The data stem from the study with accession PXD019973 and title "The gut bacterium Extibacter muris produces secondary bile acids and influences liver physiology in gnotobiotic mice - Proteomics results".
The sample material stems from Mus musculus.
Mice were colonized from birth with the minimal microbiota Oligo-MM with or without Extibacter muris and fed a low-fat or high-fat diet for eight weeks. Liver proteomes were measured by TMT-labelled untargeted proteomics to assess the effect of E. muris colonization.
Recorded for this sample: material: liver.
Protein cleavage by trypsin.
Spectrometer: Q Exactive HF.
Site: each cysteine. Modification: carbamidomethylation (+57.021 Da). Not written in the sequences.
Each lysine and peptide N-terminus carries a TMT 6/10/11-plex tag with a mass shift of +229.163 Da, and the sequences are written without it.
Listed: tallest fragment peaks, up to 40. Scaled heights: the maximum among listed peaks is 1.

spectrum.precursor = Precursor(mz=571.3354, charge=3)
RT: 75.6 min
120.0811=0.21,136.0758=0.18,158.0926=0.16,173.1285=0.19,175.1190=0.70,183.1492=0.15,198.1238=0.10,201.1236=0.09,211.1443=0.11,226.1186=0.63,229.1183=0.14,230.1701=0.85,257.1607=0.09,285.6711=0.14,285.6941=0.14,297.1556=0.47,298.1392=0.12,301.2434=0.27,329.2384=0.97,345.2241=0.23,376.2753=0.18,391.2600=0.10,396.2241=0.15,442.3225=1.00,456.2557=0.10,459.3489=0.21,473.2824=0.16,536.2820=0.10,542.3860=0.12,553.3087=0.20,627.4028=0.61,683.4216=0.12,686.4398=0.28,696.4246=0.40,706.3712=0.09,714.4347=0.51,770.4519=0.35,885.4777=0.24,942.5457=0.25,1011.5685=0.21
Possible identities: {"VIQGSLDSLPQAVR": "99%"}
Elemental formula: C72[13C]4H131N20[15N]O23
Calculated mass: 1710.9831 Da
Share of listed intensity explained: 88%
Cleavages seen: 11 of 13
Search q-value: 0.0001
From protein: Phosphoenolpyruvate carboxykinase, cytosolic [GTP] (Pck1, Q9Z2V4)
Location: 15-28
Neutral mass: 1710.984 Da
Peak assignments: b2 442.3225, b1 329.2384, intact tag 230.1701, y1 175.1190, internal PQ 226.1186, b4 627.4028, b5 714.4347, internal PQA 297.1556, b5-H2O 696.4246, y7 770.4519, a5 686.4398, a1 301.2434, b7 942.5457, y8 885.4777, y3 345.2241, b8-H2O 1011.5685, y5-NH3 553.3087, internal SL-CO 173.1285, y1-NH3 158.0926, y4 473.2824, internal LP-CO 183.1492, internal PQAV 396.2241, y5 2+ 285.6711, internal LD 229.1183, a3 542.3860, y6 683.4216, internal LP 211.1443, y4-NH3 456.2557, internal PQ-CO 198.1238, internal SL 201.1236, y2-NH3 257.1607